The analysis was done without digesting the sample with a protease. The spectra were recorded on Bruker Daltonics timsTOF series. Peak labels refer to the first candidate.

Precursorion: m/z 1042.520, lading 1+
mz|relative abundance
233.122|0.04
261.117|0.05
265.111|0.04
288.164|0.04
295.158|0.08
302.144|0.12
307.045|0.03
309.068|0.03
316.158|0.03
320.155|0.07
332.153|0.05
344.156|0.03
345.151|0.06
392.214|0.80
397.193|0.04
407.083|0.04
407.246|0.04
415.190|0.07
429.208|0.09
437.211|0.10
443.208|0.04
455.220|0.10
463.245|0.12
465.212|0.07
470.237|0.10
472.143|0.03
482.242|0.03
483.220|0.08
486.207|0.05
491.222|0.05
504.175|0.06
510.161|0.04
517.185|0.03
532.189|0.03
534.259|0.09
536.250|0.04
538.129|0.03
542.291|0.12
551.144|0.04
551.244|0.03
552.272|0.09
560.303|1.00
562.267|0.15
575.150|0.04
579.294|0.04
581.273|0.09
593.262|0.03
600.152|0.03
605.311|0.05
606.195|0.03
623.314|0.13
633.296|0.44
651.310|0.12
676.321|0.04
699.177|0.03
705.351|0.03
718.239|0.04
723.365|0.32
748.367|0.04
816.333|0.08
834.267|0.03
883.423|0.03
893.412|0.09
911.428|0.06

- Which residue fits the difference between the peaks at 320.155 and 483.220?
  That is a gap of 163.065, so it matches tyrosine (Y) (residue mass 163.063).

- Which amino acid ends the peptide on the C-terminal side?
  Residue: leucine or isoleucine (L/I).

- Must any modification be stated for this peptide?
  Negative.

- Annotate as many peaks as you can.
  295.16 = y2 +YL; 392.21 = y3 +P; 463.25 = y4 +A; 560.30 = y5 +P; 723.37 = y6 +Y; 320.16 = b3 +FAT; 483.22 = b4 +Y; 651.31 = b6 +PA; 748.37 = b7 +P; 911.43 = b8 +Y; 465.21 = b4-H2O; 562.27 = b5-H2O; 633.30 = b6-H2O; 893.41 = b8-H2O; 455.22 = a4; 623.31 = a6; 883.42 = a8; 233.12 = internal-YP-CO; 261.12 = internal-YP; 265.11 = internal-TY; 332.15 = internal-YPA; 429.21 = internal-YPAP

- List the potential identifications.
  FATYPAPYL [confident]